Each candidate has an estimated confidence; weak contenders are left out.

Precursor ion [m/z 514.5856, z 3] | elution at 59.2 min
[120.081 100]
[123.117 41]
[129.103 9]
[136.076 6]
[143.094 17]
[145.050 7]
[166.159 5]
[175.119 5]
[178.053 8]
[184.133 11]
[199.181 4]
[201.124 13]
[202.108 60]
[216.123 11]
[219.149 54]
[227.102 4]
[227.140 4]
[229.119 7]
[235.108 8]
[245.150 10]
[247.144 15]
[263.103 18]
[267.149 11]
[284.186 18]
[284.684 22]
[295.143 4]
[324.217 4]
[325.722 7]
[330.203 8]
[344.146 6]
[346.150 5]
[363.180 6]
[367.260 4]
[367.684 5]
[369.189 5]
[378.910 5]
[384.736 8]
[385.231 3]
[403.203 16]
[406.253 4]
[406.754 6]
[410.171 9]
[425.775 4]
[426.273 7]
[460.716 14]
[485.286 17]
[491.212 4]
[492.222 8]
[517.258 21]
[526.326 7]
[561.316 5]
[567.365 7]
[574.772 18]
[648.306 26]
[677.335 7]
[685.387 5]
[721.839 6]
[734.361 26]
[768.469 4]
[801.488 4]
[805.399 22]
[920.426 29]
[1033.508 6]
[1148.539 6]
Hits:
* VFFDIDAGGKEMGR (almost certain)
Mods: none; Formula: C68H104N18O21S; Calculated mass: 1540.7344 Da; Error: +0.4 ppm; Matched intensity: 57%; Precursor neutral mass: 1540.735 Da; Cleavage: one end was not made by the enzyme
Fragment matches: immonium F (120.08); y1 (175.12); internal DI-CO (201.12); a2 (219.15); internal DI (229.12); internal FD-CO (235.11); b2 (247.14); internal FD (263.10); internal FF-CO (267.15); internal FF (295.14); internal DID (344.15); y3 (363.18); y7++ (367.68); y8++ (403.20); internal FFD (410.17); y9++ (460.72); internal FDID (491.21); y4 (492.22); y10++ (517.26); y11++ (574.77); y12++ (648.31); y6 (677.34); y13++ (721.84); y7 (734.36); y8 (805.40); y9 (920.43); y10 (1033.51); y11 (1148.54)

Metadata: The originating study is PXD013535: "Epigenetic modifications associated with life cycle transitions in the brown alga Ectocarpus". Species: Ectocarpus siliculosus. Peptides were generated by digestion with trypsin. The peptide ions were fragmented by HCD; the mass spectrometer was Q Exactive HF-X.